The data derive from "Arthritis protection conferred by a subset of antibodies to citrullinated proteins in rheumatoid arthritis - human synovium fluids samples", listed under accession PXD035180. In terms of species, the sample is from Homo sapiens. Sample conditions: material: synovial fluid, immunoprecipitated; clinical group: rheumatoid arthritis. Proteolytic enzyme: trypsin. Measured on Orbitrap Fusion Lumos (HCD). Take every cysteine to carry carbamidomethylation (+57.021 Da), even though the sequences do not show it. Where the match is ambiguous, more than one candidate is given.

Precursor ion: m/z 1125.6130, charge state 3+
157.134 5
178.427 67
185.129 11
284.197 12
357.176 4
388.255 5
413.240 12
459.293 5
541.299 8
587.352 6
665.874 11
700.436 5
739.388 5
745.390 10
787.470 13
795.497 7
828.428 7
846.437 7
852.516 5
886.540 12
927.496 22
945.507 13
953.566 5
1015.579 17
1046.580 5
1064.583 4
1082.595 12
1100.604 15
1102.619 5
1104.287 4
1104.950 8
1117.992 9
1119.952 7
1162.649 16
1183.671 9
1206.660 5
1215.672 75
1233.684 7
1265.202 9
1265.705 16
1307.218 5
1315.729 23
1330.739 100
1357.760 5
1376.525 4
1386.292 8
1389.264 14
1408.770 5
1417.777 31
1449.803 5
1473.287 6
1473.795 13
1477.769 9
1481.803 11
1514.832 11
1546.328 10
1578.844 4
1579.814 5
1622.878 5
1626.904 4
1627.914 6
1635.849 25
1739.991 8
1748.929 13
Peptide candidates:
1) ALVEQGFTVPEIKTILGTM(+15.99)PAFEVSLQALQK (prob. 99%)
Mods: oxidation on M19
Monoisotopic mass: 3373.8207 Da
Mass error: -1.0 ppm
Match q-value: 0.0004
Source protein: Apolipoprotein B-100 (APOB, P04114)
Position in protein: 2579-2609
Peaks accounted for: 388.255 (y3) | 459.293 (y4) | 587.352 (y5) | 700.436 (y6) | 787.470 (y7) | 886.540 (y8) | 1015.579 (y9) | 1162.649 (y10) | 1233.684 (y11) | 1330.739 (y12) | 665.874 (y12++) | 1477.769 (y13) | 739.388 (y13++) | 1635.849 (y15) | 1748.929 (y16) | 1102.619 (y20++) | 1215.672 (y22++) | 1265.202 (y23++) | 1315.729 (y24++) | 1389.264 (y25++) | 1417.777 (y26++) | 1481.803 (y27++) | 1546.328 (y28++) | 185.129 (b2) | 284.197 (b3) | 413.240 (b4) | 541.299 (b5) | 745.390 (b7) | 846.437 (b8) | 945.507 (b9) | 1626.904 (b15) | 1739.991 (b16) | 1514.832 (y14-CH4SO) | 1183.671 (y22-CH4SO++) | 1206.660 (y22-H2O++) | 1307.218 (y24-NH3++) | 1408.770 (y26-H2O++) | 1449.803 (y27-CH4SO++) | 1473.287 (y27-NH3++) | 828.428 (b8-H2O) | 927.496 (b9-H2O) | 157.134 (a2) | 1104.287 (parent-CH4SO+++) | 357.176 (internal-VEQ) | 1265.705 (y23++ isotope) | 1473.795 (y27-NH3++ isotope) | 1627.914 (b15 isotope)